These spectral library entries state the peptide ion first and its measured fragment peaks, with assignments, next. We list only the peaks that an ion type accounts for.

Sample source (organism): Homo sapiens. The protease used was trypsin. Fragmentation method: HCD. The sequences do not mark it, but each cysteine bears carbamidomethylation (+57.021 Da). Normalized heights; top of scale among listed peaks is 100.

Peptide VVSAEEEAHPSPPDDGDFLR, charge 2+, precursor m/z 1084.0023
[110.072, 8] [immonium H]
[175.119, 17] [y1]
[435.272, 17] [y3]
[607.322, 28] [y5]
[667.814, 6] [y12-H2O²⁺]
[722.349, 15] [y6]
[744.343, 7] [b7]
[815.377, 11] [b8]
[924.442, 15] [a9]
[934.427, 6] [y8]
[952.440, 26] [b9]
[984.935, 7] [y18²⁺]
[1031.478, 27] [y9]
[1075.003, 6] [prec-H2O²⁺]
[1075.496, 8] [prec-NH3²⁺]
[1118.512, 11] [y10]
[1136.515, 8] [b11]
[1197.552, 4] [y11-H2O]
[1215.565, 100] [y11]
[1352.630, 14] [y12]
[1423.660, 6] [y13]
[1560.677, 5] [b15]
Reliability: confident, 99%

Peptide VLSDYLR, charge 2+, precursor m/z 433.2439
[136.077, 6] [immonium Y]
[175.120, 21] [y1]
[185.165, 73] [a2]
[213.160, 7] [b2]
[366.133, 4] [internal SDY]
[451.267, 52] [y3]
[653.328, 100] [y5]
[748.409, 5] [y6-H2O]
[766.411, 15] [y6]
Reliability: fairly confident, 90%

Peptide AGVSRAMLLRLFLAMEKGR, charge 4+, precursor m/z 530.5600
[120.082, 15] [immonium F]
[172.108, 8] [y3-NH3²⁺]
[175.120, 20] [y1]
[232.141, 34] [y2]
[236.137, 8] [b5²⁺]
[310.664, 16] [y5²⁺]
[360.237, 77] [y3]
[471.269, 20] [b5]
[489.280, 67] [y4]
[526.301, 6] [prec-NH3⁴⁺]
[526.553, 13] [prec-NH3⁴⁺ iso1]
[528.314, 25] [b10²⁺]
[584.858, 25] [b11²⁺]
[620.323, 59] [y5]
[631.371, 8] [y16³⁺]
[658.390, 64] [b12²⁺]
[664.387, 19] [y17³⁺]
[683.396, 68] [y18³⁺]
[691.359, 24] [y6]
[714.933, 85] [b13²⁺]
[750.453, 100] [b14²⁺]
[815.973, 30] [b15²⁺]
[824.977, 6] [y14²⁺]
Reliability: confident, 99%